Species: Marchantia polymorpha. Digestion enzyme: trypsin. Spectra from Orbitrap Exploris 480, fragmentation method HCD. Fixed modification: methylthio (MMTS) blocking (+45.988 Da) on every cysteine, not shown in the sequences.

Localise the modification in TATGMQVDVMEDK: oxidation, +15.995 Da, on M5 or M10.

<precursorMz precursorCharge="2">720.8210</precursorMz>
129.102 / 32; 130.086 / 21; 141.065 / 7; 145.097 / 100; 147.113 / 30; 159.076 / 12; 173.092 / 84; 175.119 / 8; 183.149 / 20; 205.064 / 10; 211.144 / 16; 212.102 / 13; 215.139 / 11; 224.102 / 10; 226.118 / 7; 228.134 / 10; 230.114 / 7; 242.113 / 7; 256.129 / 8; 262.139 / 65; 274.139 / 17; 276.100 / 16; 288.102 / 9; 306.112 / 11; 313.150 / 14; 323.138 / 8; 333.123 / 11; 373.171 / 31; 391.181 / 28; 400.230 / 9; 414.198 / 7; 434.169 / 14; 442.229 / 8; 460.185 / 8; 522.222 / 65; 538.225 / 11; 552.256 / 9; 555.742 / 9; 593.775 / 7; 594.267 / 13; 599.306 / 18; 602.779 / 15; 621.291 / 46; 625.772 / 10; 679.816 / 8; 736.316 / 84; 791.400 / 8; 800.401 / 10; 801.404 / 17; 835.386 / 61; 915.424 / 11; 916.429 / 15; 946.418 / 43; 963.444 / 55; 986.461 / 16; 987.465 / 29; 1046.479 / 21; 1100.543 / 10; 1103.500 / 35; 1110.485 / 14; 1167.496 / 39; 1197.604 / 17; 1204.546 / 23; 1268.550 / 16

Checked against y4+ at 522.222, y6+ at 736.316 and y7+ at 835.386: M5 fits, no fit for M10. M5 carries the modification: TATGM[+15.9949]QVDVMEDK.

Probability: 0.99
Ion assignments:
129.102  y1-H2O+
130.086  y1-NH3+
141.065  int(TG-H2O)
145.097  a2+
147.113  y1+
159.076  int(TG)
173.092  b2+
205.064  int(GM[+15.9949])
212.102  int(ATG-H2O)
228.134  int(QV)
230.114  int(ATG)
256.129  b3-H2O+
262.139  y2+
274.139  b3+
276.100  int(M[+15.9949]Q)
288.102  int(TGM[+15.9949]-H2O)
306.112  int(TGM[+15.9949])
313.150  b4-H2O+
333.123  int(GM[+15.9949]Q)
373.171  y3-H2O+
391.181  y3+
414.198  b5-CH4SO+
434.169  int(TGM[+15.9949]Q)
442.229  int(QVDV)
460.185  b5-H2O+
522.222  y4+
555.742  y9++
621.291  y5+
625.772  y11-H2O++
736.316  y6+
835.386  y7+
946.418  y8-NH3+
963.444  y8+
986.461  b10-CH4SO+
1046.479  y9-CH4SO+
1103.500  y10-CH4SO+
1110.485  y9+
1167.496  y10+
1204.546  y11-CH4SO+
1268.550  y11+